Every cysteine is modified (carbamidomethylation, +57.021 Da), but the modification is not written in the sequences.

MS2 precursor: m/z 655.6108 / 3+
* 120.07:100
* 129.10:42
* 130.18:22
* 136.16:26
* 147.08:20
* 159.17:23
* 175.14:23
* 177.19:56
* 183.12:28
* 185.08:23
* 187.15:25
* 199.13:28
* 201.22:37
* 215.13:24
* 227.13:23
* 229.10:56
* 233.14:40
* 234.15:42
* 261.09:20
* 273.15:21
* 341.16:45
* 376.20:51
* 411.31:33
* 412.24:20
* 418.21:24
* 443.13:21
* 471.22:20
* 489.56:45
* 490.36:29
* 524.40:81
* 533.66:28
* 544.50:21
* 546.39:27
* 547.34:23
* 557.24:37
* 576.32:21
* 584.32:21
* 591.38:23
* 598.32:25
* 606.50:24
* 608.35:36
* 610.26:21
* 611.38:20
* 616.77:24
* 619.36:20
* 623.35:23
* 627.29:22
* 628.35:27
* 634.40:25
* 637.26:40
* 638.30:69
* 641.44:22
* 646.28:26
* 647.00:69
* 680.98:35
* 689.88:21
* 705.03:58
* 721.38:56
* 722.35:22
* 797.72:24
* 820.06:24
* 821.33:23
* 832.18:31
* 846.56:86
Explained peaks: 147.08 -> y1, 234.15 -> y2, 418.21 -> y4, 547.34 -> y5, 634.40 -> y6, 721.38 -> y7, 489.56 -> y9^2+, 229.10 -> b2, 376.20 -> b3, 129.10 -> y1-H2O, 524.40 -> y10-H3PO4^2+, 689.88 -> y13-H3PO4^2+, 820.06 -> y15-H3PO4^2+, 471.22 -> b4-H2O, 201.22 -> a2, 120.07 -> imm. F, 722.35 -> y7 M+1
Candidate: LDFIESDS(ph)PCSSEALSK
Probability correct: 0.90
Next best: LDFIES(ph)DSPCSSEALSK (confidence 0.05)
Localization is not certain.
Mods: phosphorylation on S8; Bonds covered: 9 of 16; Protein's organism: Homo sapiens; Precursor neutral mass: 1963.811 Da

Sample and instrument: Sample origin: Homo sapiens. MS used: Orbitrap Fusion Lumos. Fragment m/z values are accurate only to about 0.5.